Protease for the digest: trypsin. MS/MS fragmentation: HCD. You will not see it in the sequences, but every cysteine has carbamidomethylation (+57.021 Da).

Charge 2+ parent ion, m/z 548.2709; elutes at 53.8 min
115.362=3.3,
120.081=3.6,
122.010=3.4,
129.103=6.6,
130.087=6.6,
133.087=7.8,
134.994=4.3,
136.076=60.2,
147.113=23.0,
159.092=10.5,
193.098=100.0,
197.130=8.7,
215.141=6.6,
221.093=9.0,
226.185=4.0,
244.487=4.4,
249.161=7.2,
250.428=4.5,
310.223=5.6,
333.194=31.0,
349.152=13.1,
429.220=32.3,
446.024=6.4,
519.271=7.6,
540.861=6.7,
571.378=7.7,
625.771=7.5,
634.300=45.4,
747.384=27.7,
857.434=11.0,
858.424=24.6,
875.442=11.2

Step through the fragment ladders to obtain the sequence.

Precursor (2+) at m/z 548.2709: neutral mass 1094.527 Da.

The y ions, taken from the C-terminus, build up from water plus a proton (19.018):
y1 147.113: +128.095 = K
y2 333.194: +186.081 = W
y3 519.271: +186.077 = W
y4 634.300: +115.029 = a mass that would fit D
y5 747.384: +113.084 = L/I
y6 875.442: +128.058 = Q
Delta (MH+ - last y): 220.09 = tentatively G + Y, order unknown

b ions in order from the N-terminus, measured from a proton (1.007):
b2 221.093: +220.086 = tentatively G + Y, order unknown
b3 349.152: +128.059 = Q

These singly charged ions give only part of the sequence: [220.086 Da]QL[115.029 Da]WWK. L stands for leucine or isoleucine, which have the same mass.

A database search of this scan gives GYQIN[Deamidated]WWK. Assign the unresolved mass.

- GY: calculated 220.085, observed 220.086
- N[Deamidated]: calculated 115.027, observed 115.029
Whole peptide: calculated 1094.519 Da, measured 1094.527.

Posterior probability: 99%
Assigned peaks: y1+ 147.11; y2+ 333.19; y3+ 519.27; y4+ 634.30; y5+ 747.38; y6+ 875.44; b2+ 221.09; b3+ 349.15; y1-H2O+ 129.10; y1-NH3+ 130.09; y6-NH3+ 858.42; a2+ 193.10; imm(Y) 136.08; imm(W) 159.09